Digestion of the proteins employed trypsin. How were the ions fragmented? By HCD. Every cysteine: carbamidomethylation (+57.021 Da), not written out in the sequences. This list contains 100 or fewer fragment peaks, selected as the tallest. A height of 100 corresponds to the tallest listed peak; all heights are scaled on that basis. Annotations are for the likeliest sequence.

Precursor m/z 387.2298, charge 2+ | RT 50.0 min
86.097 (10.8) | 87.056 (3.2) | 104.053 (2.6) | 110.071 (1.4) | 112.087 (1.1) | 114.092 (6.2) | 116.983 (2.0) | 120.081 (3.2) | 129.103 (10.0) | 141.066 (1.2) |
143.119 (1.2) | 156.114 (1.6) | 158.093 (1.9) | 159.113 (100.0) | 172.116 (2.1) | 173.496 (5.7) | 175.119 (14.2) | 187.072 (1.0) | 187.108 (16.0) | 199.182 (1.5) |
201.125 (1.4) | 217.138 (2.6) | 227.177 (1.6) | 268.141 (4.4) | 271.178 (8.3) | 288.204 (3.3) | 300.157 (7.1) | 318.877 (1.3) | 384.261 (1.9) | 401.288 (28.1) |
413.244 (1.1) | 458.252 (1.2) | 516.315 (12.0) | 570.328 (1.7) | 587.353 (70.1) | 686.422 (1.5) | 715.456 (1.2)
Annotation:
| m/z | ion |
|---|---|
| 175.12 | y1 +R |
| 288.20 | y2 +L |
| 401.29 | y3 +I |
| 516.32 | y4 +D |
| 587.35 | y5 +A |
| 686.42 | y6 +V |
| 187.11 | b2 +SV |
| 158.09 | y1-NH3 |
| 271.18 | y2-NH3 |
| 384.26 | y3-NH3 |
| 570.33 | y5-NH3 |
| 159.11 | a2 |
| 187.07 | internal-AD |
| 199.18 | internal-IL-CO |
| 227.18 | internal-IL |
| 300.16 | internal-ADI |
| 86.10 | imm(L/I) |
| 112.09 | imm(R-NH3) |
Candidate: SVADILR
How sure: 0.99
Molecular formula: C33H60N10O11
Mass error: +1.0 ppm
Explained intensity: 84%
Neutral mass: 772.445 Da
Peptide ends: one end was not made by the enzyme
Residues whose order the peaks leave open: none